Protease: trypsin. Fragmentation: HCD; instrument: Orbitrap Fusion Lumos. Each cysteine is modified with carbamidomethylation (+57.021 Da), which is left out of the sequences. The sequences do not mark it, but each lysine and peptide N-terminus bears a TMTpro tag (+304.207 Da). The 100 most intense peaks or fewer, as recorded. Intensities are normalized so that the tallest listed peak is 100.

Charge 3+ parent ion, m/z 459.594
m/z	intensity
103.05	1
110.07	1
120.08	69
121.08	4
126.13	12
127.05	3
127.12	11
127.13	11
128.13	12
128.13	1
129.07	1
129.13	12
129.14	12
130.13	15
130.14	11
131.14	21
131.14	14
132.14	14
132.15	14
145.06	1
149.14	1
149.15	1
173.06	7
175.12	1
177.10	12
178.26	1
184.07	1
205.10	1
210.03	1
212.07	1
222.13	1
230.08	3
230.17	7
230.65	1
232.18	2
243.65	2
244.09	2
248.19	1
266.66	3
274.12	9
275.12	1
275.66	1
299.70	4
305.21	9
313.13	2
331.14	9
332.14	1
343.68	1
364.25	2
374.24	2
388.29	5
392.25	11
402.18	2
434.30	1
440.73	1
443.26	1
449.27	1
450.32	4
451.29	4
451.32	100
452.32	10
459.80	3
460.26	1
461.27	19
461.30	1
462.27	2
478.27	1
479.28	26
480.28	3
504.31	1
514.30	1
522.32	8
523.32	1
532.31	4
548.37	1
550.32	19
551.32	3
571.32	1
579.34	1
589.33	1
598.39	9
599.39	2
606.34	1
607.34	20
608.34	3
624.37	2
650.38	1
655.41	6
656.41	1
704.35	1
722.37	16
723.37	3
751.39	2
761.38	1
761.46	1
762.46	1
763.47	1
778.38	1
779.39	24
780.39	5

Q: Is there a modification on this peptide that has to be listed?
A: Nope.

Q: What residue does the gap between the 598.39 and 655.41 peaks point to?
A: The gap equals 57.02 and corresponds to glycine (G), which has a residue mass of 57.02.

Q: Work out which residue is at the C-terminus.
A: That is lysine (K).

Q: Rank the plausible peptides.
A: SSAGDGFK (high)

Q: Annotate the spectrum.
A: Imm-F = 120.08, Imm-F iso1 = 121.08, reporter ion = 126.13, reporter ion = 127.12, reporter ion = 127.13, reporter ion = 128.13, reporter ion = 128.13, internal-AG = 129.07, reporter ion = 129.13, reporter ion = 129.14, reporter ion = 130.13, reporter ion = 130.14, reporter ion = 131.14, reporter ion = 131.14, reporter ion = 132.14, reporter ion = 132.15, internal-GD-CO = 145.06, internal-GD = 173.06, internal-GF-CO = 177.10, internal-GF = 205.10, internal-GDG = 230.08, internal-AGD = 244.09, y2^2 = 299.70, tag ion = 305.21, a1 = 364.25, b1 = 392.25, y1-NH3 = 434.30, a2 = 451.29, y1 = 451.32, y1 iso1 = 452.32, b2-H2O = 461.27, b2-H2O iso1 = 462.27, b2 = 479.28, b2 iso1 = 480.28, a3 = 522.32, a3 iso1 = 523.32, b3-H2O = 532.31, b3 = 550.32, b3 iso1 = 551.32, a4 = 579.34, b4-H2O = 589.33, y2 = 598.39, y2 iso1 = 599.39, b4 = 607.34, b4 iso1 = 608.34, y3 = 655.41, y3 iso1 = 656.41, b5-H2O = 704.35, b5 = 722.37, b5 iso1 = 723.37, a6 = 751.39, b6-H2O = 761.38, b6 = 779.39, b6 iso1 = 780.39